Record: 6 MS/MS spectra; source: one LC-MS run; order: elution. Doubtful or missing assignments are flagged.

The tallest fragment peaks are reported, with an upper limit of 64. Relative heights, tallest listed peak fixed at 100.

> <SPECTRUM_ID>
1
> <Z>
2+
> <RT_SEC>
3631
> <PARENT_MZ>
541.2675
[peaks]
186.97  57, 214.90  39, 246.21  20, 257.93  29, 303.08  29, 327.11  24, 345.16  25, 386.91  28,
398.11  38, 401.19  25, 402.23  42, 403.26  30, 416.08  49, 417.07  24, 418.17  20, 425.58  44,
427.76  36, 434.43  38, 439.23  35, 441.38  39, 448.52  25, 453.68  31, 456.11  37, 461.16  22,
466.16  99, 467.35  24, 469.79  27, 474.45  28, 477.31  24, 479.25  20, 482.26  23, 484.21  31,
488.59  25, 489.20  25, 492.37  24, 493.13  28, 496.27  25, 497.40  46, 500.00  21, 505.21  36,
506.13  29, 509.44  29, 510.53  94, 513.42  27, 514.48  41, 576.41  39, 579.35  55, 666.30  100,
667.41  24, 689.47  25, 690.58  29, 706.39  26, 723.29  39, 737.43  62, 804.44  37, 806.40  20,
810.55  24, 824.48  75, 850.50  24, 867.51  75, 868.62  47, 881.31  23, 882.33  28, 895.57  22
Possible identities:
  DATGASGYLAR (prob. 0.90)
Peaks accounted for:
186.97 → b(2)
246.21 → y(2)
327.11 → b(4)-18
345.16 → b(4)
398.11 → b(5)-18 or y(8)^2
416.08 → b(5)
579.35 → y(5)
666.30 → y(6)
667.41 → y(6)+i
723.29 → b(8)
737.43 → y(7)
895.57 → y(9)

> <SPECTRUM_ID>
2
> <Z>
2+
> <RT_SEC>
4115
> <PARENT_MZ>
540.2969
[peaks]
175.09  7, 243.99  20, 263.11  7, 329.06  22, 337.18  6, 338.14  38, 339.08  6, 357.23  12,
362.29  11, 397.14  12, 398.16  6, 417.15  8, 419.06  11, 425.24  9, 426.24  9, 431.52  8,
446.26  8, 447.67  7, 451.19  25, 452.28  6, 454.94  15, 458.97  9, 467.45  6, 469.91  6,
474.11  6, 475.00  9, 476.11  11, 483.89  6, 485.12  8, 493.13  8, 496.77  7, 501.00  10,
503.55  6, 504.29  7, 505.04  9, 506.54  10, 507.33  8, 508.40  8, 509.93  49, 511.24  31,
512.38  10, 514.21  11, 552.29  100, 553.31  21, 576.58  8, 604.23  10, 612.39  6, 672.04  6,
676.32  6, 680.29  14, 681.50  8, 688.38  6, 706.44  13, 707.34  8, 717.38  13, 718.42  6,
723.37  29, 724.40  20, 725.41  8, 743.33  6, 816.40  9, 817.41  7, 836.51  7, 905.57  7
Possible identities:
  AGDLK[+43.0058]TLYR (prob. 0.90)
Peaks accounted for:
175.09 → y(1)
243.99 → b(3)
338.14 → y(2)
357.23 → b(4)
362.29 → y(5)^2
451.19 → y(3)
452.28 → y(3)+i
505.04 → y(8)^2
511.24 → b(5)-17
512.38 → b(5)-17+i
552.29 → y(4)
553.31 → y(4)+i
612.39 → b(6)-17
723.37 → y(5)
836.51 → y(6)
905.57 → b(8)

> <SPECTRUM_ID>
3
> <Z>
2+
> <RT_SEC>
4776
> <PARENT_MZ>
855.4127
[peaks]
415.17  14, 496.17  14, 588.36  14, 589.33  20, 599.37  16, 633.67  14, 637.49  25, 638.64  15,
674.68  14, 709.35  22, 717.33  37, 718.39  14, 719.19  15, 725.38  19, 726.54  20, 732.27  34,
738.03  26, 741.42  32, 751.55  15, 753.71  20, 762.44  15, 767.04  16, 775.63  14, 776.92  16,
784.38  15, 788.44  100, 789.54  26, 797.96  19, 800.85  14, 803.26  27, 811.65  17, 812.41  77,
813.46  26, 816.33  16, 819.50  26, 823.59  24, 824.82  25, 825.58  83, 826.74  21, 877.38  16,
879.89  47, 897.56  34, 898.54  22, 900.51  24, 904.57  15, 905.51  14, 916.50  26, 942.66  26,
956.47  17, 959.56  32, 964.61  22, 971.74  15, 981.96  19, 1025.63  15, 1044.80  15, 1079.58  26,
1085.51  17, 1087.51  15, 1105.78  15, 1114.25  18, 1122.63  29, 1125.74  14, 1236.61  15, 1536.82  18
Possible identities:
  VLDEMYK[+43.0058]AQDDLAR (prob. 0.40)
Peaks accounted for:
588.36 → b(5)
589.33 → y(5)
717.33 → y(6)
718.39 → y(6)+i
751.55 → b(6)
788.44 → y(7)
789.54 → y(7)+i
904.57 → b(7)-18
959.56 → y(8)
1122.63 → y(9)
1236.61 → b(10)

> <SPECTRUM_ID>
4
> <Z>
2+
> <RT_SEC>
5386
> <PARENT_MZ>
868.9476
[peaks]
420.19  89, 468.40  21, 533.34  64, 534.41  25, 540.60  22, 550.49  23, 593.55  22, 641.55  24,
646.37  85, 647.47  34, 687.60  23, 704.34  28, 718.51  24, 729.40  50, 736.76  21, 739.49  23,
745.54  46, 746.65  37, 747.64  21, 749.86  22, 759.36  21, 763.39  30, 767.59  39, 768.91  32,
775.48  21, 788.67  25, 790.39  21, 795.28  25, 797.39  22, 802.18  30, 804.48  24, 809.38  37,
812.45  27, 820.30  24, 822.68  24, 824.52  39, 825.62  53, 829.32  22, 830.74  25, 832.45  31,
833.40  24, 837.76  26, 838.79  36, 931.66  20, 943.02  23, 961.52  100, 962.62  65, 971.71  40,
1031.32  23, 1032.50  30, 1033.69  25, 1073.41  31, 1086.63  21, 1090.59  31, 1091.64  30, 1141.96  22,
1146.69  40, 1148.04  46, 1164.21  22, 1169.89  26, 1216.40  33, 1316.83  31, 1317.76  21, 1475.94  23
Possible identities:
  LFEAENASEVLLGTSR via the M+1 peak (prob. 0.99)
From protein: WIT1/2 N-terminal helical bundle domain-containing protein (CFC21_055300, A0A9R1GG89) | Protein positions: 246-261
Peaks accounted for:
420.19 → y(4)
533.34 → y(5)
534.41 → y(5)+i
646.37 → y(6)
647.47 → y(6)+i
704.34 → b(6)
745.54 → y(7)
775.48 → b(7)
961.52 → y(9)
962.62 → y(9)+i
1032.50 → y(10)
1090.59 → b(10)
1146.69 → y(11)
1316.83 → b(12)
1317.76 → b(12)+i

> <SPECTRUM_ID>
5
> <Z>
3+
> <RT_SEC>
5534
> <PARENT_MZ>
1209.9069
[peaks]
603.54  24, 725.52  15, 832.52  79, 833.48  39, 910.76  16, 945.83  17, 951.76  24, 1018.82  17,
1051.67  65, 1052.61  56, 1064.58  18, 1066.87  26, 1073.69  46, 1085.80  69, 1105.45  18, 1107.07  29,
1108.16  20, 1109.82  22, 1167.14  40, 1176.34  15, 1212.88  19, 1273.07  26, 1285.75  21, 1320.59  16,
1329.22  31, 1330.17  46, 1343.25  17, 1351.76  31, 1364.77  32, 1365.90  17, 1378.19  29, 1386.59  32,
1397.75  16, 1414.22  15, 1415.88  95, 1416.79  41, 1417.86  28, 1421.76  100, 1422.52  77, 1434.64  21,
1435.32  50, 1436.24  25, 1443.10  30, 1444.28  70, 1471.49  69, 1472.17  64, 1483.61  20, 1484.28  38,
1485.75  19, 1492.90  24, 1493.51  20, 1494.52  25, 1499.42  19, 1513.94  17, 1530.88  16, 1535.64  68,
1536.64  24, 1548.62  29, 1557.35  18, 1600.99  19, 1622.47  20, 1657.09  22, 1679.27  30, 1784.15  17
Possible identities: unassigned

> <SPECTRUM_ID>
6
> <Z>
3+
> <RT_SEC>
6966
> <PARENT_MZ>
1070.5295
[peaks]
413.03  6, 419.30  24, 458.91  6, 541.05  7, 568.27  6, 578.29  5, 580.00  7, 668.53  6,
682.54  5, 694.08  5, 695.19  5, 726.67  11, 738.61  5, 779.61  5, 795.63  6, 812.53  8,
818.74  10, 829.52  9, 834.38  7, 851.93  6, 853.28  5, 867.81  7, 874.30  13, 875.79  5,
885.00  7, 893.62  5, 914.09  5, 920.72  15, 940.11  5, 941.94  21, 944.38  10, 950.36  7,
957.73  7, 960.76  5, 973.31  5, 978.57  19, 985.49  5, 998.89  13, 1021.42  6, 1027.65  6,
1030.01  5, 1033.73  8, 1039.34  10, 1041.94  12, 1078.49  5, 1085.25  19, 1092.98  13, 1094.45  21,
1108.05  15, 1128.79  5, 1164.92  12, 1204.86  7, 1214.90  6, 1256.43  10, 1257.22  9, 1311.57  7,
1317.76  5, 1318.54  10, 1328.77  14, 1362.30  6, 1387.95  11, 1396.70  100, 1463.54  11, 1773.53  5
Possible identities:
  DK[+43.0058]SLLVWDLTNPIQATQDSSSEYGVPFR (prob. 0.20)
  [+43.0058]-DKSLLVWDLTNPIQATQDSSSEYGVPFR (prob. 0.15)
Peaks accounted for under the best match:
419.30 → y(3)
682.54 → b(6)-17
738.61 → y(6)
941.94 → y(17)^2
998.89 → y(18)^2
1041.94 → b(18)^2
1085.25 → b(19)^2
1214.90 → b(10)
1256.43 → y(22)^2
1318.54 → b(23)^2
1328.77 → b(11)
1362.30 → y(24)^2

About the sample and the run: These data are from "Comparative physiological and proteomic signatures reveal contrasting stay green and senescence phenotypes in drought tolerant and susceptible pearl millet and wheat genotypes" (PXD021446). Organisms in this study: Triticum aestivum and [Pennisetum] glaucum subsp. monodii. Sample details: extract: total protein, SDS-PAGE pre-fractionated, in-gel tryptic digest. Digestion was done with trypsin. Fragmentation was carried out by CID, with LTQ Orbitrap Elite as the instrument. Fragment masses are of low resolution, good to about 0.5 m/z.